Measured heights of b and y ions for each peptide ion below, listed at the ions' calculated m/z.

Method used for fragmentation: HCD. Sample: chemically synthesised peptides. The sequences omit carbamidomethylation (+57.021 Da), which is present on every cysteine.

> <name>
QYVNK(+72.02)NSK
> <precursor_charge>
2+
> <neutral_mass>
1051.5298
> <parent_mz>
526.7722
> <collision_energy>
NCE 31
662.3468 100 = y5
761.4152 75 = y6
147.1128 69 = y1
548.3038 42 = y4
234.1448 40 = y2
348.1878 37 = y3
292.1292 16 = b2
924.4785 10 = y7
381.2112 10 = y6++
391.1976 9 = b3
505.2405 6 = b4
353.1819 5 = b5++
906.4316 4 = b7
410.2034 4 = b6++
331.6770 3 = y5++
462.7429 2 = y7++
453.7194 1 = b7++
819.3995 1 = b6
END

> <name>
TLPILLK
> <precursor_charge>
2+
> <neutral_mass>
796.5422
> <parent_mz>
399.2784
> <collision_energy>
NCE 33
583.4178 100 = y5
260.1969 71 = y2
215.1390 66 = b2
147.1128 63 = y1
373.2809 62 = y3
486.3650 50 = y4
292.2125 49 = y5++
312.1918 12 = b3
425.2758 5 = b4
END

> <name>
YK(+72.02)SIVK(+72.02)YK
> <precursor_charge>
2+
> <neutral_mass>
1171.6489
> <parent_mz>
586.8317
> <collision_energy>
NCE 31
809.4767 100 = y6
364.1867 40 = b2
609.3607 36 = y4
510.2922 26 = y3
310.1761 24 = y2
147.1128 21 = y1
451.2187 19 = b3
722.4447 16 = y5
1009.5928 15 = y7
505.3000 9 = y7++
663.3712 4 = b5
564.3028 2 = b4
863.4873 1 = b6
END

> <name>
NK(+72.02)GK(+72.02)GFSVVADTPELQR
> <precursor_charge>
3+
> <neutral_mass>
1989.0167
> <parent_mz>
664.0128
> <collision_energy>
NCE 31
432.2165 100 = b7++
531.2849 86 = b9++
303.1775 50 = y2
175.1190 40 = y1
642.3569 19 = y5
743.4046 8 = y6
929.4687 8 = y8
858.4316 7 = y7
629.3253 6 = b5
315.1663 6 = b2
321.6821 5 = y5++
863.4258 5 = b7
962.4942 4 = b8
372.2060 3 = y6++
572.3038 3 = b4
416.2616 3 = y3
776.3937 2 = b6
1028.5371 1 = y9
607.8224 1 = y11++
1214.6376 1 = y11
1132.5997 1 = b10
545.3042 1 = y4
938.4942 1 = y16++
1247.6266 1 = b11
END

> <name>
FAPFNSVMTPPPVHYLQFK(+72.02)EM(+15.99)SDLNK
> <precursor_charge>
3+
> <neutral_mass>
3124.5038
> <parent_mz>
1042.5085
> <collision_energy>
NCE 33
147.1128 100 = y1
261.1557 61 = y2
374.2398 50 = y3
576.2988 47 = y5
1066.0300 45 = y17++
1199.5613 38 = y9
1017.5037 35 = y16++
219.1128 30 = b2
763.3774 27 = b7
1052.4928 27 = y8
END

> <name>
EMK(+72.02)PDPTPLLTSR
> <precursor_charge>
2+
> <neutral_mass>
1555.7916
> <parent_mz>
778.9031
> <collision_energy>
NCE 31
884.5200 100 = y8
1096.5997 98 = y10
461.2065 42 = b3
175.1190 20 = y1
686.4196 17 = y6
442.7636 11 = y8++
999.5469 9 = y9
261.0904 8 = b2
343.7134 6 = y6++
548.8035 6 = y10++
262.1510 5 = y2
363.1987 5 = y3
648.8615 5 = y11++
476.2827 3 = y4
558.2592 3 = b4
541.2653 2 = b9++
787.4672 2 = y7
770.3389 1 = b6
385.6731 1 = b6++
500.2771 1 = y9++
1296.7158 1 = y11
968.4393 1 = b8
1295.6552 1 = b11
END

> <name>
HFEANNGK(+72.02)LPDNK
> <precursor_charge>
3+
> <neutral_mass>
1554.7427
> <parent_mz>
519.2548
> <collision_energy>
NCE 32
473.2354 100 = y4
586.3195 54 = y5
261.1557 45 = y2
770.3217 36 = b7
599.2573 22 = b5
970.4377 17 = b8
285.1346 16 = b2
147.1128 16 = y1
237.1214 12 = y4++
485.2143 12 = b4
376.1827 10 = y3
786.4356 9 = y6
414.1772 8 = b3
293.6634 8 = y5++
713.3002 7 = b6
843.4570 7 = y7
385.6645 6 = b7++
705.3259 6 = b12++
300.1323 3 = b5++
131.0815 2 = y2++
357.1537 2 = b6++
243.1108 2 = b4++
485.7225 1 = b8++
422.2322 1 = y7++
636.3149 1 = y11++
END

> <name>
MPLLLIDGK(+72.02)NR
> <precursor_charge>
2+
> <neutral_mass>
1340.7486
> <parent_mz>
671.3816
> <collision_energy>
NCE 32
887.4945 100 = y7
342.1846 90 = b3
774.4105 85 = y6
661.3264 61 = y5
546.2994 60 = y4
1000.5786 59 = y8
1113.6626 33 = y9
455.2686 33 = b4
229.1005 20 = b2
605.8613 14 = y10++
568.3527 13 = b5
175.1190 13 = y1
1210.7155 11 = y10
681.4368 4 = b6
289.1619 4 = y2
796.4637 2 = b7
489.2780 2 = y3
444.2509 1 = y7++
387.7089 1 = y6++
500.7929 1 = y8++
331.1668 1 = y5++
1053.6013 1 = b9
1167.6442 1 = b10
END